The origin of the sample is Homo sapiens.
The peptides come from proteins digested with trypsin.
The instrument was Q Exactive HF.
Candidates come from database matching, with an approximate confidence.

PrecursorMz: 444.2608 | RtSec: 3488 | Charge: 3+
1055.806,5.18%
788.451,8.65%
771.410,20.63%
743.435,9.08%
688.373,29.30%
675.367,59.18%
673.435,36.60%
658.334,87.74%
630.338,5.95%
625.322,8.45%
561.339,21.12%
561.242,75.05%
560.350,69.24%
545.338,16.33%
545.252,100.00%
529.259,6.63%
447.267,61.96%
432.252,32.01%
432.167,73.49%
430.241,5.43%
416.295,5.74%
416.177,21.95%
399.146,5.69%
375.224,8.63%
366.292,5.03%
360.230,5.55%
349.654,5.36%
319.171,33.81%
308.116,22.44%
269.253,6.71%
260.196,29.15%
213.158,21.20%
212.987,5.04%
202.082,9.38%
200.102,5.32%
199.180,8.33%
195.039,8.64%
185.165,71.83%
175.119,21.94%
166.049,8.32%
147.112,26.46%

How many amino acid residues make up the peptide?
11 amino acid residues.

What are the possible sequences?
RC(cam)DIIIISGRK (0.99)

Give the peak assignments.
147.112 is y1, 360.230 is y3, 430.241 is y4-NH3, 432.167 is b3, 447.267 is y4, 545.252 is b4, 560.350 is y5, 630.338 is a5, 658.334 is b5, 673.435 is y6, 771.410 is b6

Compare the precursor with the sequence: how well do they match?
The m/z should be 444.2590 in theory, so the error is +4.1 ppm.

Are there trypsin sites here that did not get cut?
2, located after R1 and R10.

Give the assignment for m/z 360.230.
At m/z 360.230: y3, corresponding to the last 3 residues (GRK), charge 1+.